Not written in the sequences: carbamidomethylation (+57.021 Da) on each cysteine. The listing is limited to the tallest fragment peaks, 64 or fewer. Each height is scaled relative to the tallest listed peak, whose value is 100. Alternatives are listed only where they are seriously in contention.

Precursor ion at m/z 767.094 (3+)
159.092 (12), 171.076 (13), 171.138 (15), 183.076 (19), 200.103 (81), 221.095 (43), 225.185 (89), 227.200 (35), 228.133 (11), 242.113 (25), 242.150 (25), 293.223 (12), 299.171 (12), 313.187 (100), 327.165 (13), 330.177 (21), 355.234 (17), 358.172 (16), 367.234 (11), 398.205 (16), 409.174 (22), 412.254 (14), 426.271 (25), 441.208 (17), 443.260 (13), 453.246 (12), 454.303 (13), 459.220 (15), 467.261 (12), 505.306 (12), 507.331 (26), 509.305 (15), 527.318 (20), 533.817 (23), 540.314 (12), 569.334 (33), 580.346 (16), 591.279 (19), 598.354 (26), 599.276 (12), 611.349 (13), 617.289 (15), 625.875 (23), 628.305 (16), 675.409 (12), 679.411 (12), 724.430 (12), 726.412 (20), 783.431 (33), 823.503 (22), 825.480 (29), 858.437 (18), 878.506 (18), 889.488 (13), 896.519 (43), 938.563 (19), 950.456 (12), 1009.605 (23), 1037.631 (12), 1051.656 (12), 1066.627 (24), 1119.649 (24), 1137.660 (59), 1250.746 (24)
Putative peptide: AQLLTAGAGLLGALVAIGGSGVTSAM (prob. 0.99)
Formula: C100H175N27O32S; Share of listed intensity explained: 49%; Bond coverage: 15 of 25; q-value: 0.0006; Organism: Drosophila melanogaster; Neutral mass: 2298.260 Da; Specificity: one end was not made by the enzyme
Peak assignments:
mz,ion
183.076,b(2)-17
200.103,b(2)
221.095,y(2)
228.133,internal IGG
242.150,internal QL
299.171,internal GAGL
313.187,b(3)
355.234,internal QLL
409.174,y(4)
426.271,b(4)
509.305,b(5)-18
527.318,b(5)
580.346,b(6)-18
598.354,b(6)
726.412,b(8)
783.431,b(9)
878.506,b(10)-18
896.519,b(10)
950.456,y(11)
1009.605,b(11)
1066.627,b(12)
1119.649,b(13)-18
1137.660,b(13)
1250.746,b(14)

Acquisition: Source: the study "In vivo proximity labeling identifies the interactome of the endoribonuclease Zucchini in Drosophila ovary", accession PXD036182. The sample is from Drosophila melanogaster. TurboID proximity labeling in Drosophila ovaries was used to map the proximal proteome of the piRNA biogenesis endoribonuclease Zucchini (Zuc). Biotinylated peptides from ovaries expressing Zuc-TurboID were compared with a control TurboID construct, here a nuclear export signal (NES) TurboID. Recorded for this sample: material: ovary; genotype: transgenic Zucchini-TurboID; treatment: bait: Zucchini-TurboID; extract: streptavidin-enriched biotinylated peptides. The digesting enzyme was trypsin. Mass spectrometer Orbitrap Eclipse, fragmentation HCD.